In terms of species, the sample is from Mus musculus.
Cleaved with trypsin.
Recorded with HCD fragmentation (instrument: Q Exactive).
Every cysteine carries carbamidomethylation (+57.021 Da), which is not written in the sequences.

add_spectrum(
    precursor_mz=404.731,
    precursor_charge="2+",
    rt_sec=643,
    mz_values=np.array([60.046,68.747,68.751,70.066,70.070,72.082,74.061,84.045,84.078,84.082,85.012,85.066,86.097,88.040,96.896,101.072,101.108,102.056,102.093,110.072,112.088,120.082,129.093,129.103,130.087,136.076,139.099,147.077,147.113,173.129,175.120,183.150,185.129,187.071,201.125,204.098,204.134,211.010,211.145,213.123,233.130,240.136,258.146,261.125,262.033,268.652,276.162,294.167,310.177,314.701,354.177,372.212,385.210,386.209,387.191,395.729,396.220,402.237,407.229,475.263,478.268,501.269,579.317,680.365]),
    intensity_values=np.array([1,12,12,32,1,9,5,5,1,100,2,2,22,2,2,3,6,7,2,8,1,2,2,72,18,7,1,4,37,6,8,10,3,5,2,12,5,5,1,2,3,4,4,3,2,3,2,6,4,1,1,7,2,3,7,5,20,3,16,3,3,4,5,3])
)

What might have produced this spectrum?
KTTAPYK (99%)

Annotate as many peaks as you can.
y1+ +K: 147.113
y2+ +Y: 310.177
y3+ +P: 407.229
y4+ +A: 478.268
y5+ +T: 579.317
y6+ +T: 680.365
b4+: 402.237
y1-H2O+: 129.103
y1-NH3+: 130.087
b2-NH3+: 213.123
b4-NH3+: 385.210
a1+: 101.108
prec-H2O++: 395.729
prec-NH3++: 396.220
Imm-P: 70.066
Imm-T: 74.061
Imm-K-NH3: 84.082
Imm-Y: 136.076

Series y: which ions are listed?
y1, y2, y3, y4, y5 and y6.

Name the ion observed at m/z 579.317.
Identity of m/z 579.317: y5+ - the last 5 residues (TAPYK), charge 1+.

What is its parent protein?
Acyl-coenzyme A synthetase ACSM3, mitochondrial (Acsm3, Q3UNX5), residues 542 to 548.

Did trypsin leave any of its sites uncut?
Cleavage was missed after K1, for a total of 1.